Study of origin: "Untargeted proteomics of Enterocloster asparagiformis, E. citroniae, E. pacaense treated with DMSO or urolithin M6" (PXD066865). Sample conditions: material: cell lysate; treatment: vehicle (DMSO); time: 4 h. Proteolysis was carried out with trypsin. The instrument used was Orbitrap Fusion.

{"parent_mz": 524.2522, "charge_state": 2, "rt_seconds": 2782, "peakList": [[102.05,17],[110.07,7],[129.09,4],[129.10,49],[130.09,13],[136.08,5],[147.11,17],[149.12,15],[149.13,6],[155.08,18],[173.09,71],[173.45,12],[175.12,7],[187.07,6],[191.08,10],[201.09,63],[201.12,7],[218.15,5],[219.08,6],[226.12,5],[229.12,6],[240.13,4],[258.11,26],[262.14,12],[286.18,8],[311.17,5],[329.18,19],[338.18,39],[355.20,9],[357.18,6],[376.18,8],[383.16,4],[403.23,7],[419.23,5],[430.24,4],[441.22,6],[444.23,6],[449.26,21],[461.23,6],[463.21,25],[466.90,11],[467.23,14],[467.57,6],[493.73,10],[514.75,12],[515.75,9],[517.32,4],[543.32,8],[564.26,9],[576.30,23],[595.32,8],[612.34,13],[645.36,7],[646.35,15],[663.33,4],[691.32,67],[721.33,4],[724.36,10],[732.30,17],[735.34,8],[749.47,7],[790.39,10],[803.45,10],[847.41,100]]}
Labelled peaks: 147.11: y1; 262.14: y2; 376.18: y3; 463.21: y4; 576.30: y5; 691.32: y6; 790.39: y7; 847.41: y8; 201.09: b2; 258.11: b3; 357.18: b4; 129.10: y1-H2O; 130.09: y1-NH3; 173.09: a2; 329.18: a4; 187.07: int. EG; 201.12: int. LS; 229.12: int. DL; 102.05: immonium E
Interpretation: AEGVDLSNDK
Confidence: 99%
Chemical formula: C42H70N12O19; Share of listed intensity explained: 57%; Bond coverage: 8 of 9; Organism: Enterocloster hominis; Neutral mass: 1046.490 Da; Order not fixed by the main ion series: A1-E2